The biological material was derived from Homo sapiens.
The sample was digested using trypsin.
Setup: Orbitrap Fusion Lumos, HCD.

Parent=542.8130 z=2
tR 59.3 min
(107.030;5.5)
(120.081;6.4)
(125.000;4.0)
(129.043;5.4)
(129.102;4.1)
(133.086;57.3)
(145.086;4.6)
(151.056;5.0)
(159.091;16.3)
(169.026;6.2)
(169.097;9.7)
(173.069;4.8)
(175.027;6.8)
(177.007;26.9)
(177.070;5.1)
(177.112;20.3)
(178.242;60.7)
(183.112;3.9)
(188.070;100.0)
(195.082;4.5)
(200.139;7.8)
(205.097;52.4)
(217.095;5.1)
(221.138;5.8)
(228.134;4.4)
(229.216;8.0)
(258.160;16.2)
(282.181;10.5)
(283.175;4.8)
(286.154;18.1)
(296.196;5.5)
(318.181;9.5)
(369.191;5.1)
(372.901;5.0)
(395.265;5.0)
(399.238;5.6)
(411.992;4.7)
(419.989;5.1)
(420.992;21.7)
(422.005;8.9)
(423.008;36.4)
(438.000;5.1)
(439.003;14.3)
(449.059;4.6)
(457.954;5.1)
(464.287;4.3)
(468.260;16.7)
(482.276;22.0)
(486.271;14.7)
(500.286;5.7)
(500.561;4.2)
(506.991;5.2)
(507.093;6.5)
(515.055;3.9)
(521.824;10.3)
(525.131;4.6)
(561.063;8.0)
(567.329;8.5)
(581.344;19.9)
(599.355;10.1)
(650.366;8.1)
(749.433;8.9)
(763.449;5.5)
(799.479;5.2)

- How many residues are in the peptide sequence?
  It has 9 residues.

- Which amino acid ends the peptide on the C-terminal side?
  W = tryptophan.

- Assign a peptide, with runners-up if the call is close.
  WVITVPAIW
Match probability: 0.99
Alternative assignments: none close

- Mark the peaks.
  Imm-W: 159.091
y1: 205.097
a2: 258.160
int(PAI): 282.181
b2: 286.154
y2: 318.181
b3: 399.238
y4-H2O: 468.260
b4-H2O: 482.276
y4: 486.271
b4: 500.286
b5-H2O: 581.344
b5: 599.355
b7-H2O: 749.433

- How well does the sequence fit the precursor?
  Taking 542.8131 as the calculated m/z, the error equals -0.2 ppm.

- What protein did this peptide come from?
  Heat shock 70 kDa protein 12A (HSPA12A, O43301), residues 199 to 207; it is shared, with other genes numbering 1.

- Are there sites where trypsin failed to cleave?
  Zero.